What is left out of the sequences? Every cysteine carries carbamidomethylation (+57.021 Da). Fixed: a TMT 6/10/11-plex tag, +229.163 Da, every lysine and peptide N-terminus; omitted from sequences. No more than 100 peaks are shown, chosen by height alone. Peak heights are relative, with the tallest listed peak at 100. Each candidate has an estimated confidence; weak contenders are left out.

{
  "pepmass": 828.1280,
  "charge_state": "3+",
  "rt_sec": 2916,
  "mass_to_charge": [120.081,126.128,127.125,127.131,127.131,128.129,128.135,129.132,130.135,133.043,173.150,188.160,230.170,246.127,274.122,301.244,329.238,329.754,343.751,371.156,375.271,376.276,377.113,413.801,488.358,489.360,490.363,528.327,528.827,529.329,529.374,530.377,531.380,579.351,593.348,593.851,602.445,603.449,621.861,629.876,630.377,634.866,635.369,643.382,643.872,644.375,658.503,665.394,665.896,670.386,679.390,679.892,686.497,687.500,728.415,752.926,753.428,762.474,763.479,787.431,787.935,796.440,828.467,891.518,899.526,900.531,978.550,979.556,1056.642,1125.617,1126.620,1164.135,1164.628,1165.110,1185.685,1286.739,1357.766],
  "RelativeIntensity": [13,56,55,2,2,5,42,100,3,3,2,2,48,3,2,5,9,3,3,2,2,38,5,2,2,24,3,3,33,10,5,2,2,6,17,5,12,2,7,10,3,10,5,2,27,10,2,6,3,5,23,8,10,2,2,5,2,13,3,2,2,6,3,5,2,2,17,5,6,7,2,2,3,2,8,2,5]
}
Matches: {"VKPASDETAFSECLLK": "99%"}
PTMs: only the fixed ones | Formula: C102[13C]12H187N22[15N]3O33S | Intensity explained: 90%
Annotation:
- y1, 376.276
- y2, 489.360
- y3, 602.445
- y4, 762.474
- y5, 891.518
- y6, 978.550
- y7, 1125.617
- b1, 329.238
- b2, 686.497
- b2²⁺, 343.751
- b6, 1056.642
- b6²⁺, 528.827
- b7, 1185.685
- b7²⁺, 593.348
- b8, 1286.739
- b8²⁺, 643.872
- b9, 1357.766
- b9²⁺, 679.390
- b10²⁺, 752.926
- b11²⁺, 796.440
- b8-H2O²⁺, 634.866
- b9-H2O²⁺, 670.386
- b11-H2O²⁺, 787.431
- a1, 301.244
- a2, 658.503
- internal CL-CO, 246.127
- internal CL, 274.122
- internal PASD, 371.156
- internal SEC, 377.113
- Imm-F, 120.081
- Imm-C(cam), 133.043
- tag ion, 230.170
- reporter, 126.128
- reporter, 127.125
- reporter, 127.131
- reporter, 127.131
- reporter, 128.129
- reporter, 128.135
- reporter, 129.132
- reporter, 130.135
- y2 13C, 490.363
- b6²⁺ 13C, 529.329
- b7²⁺ 13C, 593.851
- y3 13C, 603.449
- b8-H2O²⁺ 13C, 635.369
- b8²⁺ 13C, 644.375
- b9²⁺ 13C, 679.892
- b2 13C, 687.500
- b10²⁺ 13C, 753.428
- y4 13C, 763.479
- b11-H2O²⁺ 13C, 787.935
- y6 13C, 979.556
- y7 13C, 1126.620

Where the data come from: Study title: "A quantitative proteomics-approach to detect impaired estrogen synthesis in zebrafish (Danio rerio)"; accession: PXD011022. The sample was sourced from Danio rerio. Recorded for this sample: material: testis; time: 21 days exposure. The digestion used trypsin. Spectra from Q Exactive.